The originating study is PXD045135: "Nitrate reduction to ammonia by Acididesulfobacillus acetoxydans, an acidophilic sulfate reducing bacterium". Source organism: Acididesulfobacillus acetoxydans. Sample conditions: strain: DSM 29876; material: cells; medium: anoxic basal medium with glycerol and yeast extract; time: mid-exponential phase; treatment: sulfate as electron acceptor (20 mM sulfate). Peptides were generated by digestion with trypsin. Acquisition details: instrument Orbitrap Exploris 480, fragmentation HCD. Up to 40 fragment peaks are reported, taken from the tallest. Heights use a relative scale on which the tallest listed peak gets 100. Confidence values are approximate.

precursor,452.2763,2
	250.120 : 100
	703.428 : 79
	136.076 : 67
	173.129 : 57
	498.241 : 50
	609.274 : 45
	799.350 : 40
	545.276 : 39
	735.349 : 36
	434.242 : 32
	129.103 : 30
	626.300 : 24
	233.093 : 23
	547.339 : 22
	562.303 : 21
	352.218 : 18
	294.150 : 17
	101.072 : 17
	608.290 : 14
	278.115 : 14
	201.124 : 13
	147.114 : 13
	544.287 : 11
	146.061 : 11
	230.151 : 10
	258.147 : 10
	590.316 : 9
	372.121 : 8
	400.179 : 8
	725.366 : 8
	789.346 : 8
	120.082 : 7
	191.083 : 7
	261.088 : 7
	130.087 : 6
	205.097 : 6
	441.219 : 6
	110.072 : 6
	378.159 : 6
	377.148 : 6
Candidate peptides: no peptide assigned